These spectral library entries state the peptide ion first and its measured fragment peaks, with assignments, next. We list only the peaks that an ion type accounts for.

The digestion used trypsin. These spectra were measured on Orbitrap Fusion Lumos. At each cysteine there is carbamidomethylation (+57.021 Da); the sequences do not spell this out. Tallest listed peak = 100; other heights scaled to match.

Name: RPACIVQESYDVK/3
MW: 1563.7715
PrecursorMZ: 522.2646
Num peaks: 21
136.076 12 immonium Y
147.112 17 y1
246.181 21 y2
254.159 6 b2
325.198 6 b3
361.207 9 y3
366.129 13 internal-SYD
457.233 7 a4
485.228 89 b4
524.270 9 y4
570.316 70 a5
598.312 100 b5
611.302 23 y5
669.384 22 a6
680.346 98 b6-NH3
697.379 33 b6
740.344 27 y6
825.438 6 b7
850.391 14 y7-H2O
851.377 44 y7-NH3
868.401 33 y7
Conf.: 99%

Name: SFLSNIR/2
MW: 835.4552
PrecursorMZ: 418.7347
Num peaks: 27
112.087 1 immonium R-NH3
120.081 18 immonium F
158.092 3 y1-NH3
173.128 7 internal-LS-CO
175.119 13 y1
200.139 2 internal-NI-CO
201.123 4 internal-LS
202.082 5 internal-SN
207.113 91 a2
228.134 2 internal-NI
233.165 4 internal-FL-CO
235.108 13 b2
261.160 1 internal-FL
271.176 5 y2-NH3
288.203 3 y2
297.156 2 internal-LSN-H2O
315.167 6 internal-LSN
385.219 4 y3-NH3
402.246 6 y3
428.250 1 internal-LSNI
471.267 1 y4-H2O
472.252 3 y4-NH3
489.277 59 y4
584.351 7 y5-H2O
585.340 6 y5-NH3
602.360 100 y5
749.424 3 y6
Conf.: 99%

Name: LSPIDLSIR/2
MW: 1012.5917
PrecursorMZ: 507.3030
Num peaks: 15
112.087 2 immonium R-NH3
173.129 11 a2
175.119 23 y1
183.113 3 b2-H2O
183.149 32 internal-PI-CO
201.124 18 b2
211.145 9 internal-PI
229.120 3 internal-ID
326.172 9 internal-PID
375.235 7 y3
488.320 27 y4
603.349 91 y5
716.431 45 y6
813.481 100 y7
900.517 7 y8
Conf.: 99%

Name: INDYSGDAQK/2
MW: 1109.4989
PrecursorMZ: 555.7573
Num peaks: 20
129.102 65 y1-H2O
130.086 19 y1-NH3
136.075 27 immonium Y
147.112 57 y1
200.139 10 a2
228.134 20 b2
257.160 11 y2-H2O
258.145 21 y2-NH3
260.087 9 internal-SGD
275.171 11 y2
331.125 11 internal-SGDA
343.162 17 b3
346.209 15 y3
518.257 36 y5
588.266 14 y6-NH3
605.288 87 y6
768.352 51 y7
883.374 100 y8
980.388 24 y9-NH3
997.416 80 y9
Conf.: 99%